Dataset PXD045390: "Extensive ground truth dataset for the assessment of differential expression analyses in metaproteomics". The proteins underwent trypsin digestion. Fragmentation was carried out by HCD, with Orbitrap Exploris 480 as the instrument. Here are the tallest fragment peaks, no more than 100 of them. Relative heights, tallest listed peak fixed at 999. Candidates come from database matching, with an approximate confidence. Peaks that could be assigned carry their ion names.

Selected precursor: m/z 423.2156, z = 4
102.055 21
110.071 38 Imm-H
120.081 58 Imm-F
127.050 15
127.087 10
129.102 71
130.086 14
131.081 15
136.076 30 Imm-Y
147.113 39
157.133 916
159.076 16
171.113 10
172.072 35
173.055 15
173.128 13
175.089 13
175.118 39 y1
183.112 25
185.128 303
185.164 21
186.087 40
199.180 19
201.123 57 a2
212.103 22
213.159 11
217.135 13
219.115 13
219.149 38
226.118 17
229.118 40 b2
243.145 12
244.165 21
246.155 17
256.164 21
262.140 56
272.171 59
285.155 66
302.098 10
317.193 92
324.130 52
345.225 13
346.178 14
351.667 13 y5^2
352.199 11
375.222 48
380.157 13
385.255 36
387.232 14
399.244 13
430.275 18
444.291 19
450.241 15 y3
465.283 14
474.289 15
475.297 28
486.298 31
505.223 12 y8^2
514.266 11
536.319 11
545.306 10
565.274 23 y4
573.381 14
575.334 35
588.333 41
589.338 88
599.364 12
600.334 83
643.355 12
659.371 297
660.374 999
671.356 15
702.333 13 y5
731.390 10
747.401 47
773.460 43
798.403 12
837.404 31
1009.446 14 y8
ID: IDPNKISGYHDFQR 90%
Chemical formula: C75H112N22O23 | Bond coverage: 6 of 13 | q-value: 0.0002
Probably mixed in: GNVMVIGR [z=2] - b2 172.07, y3 345.23, y4 444.29, y5 575.33, b7 671.36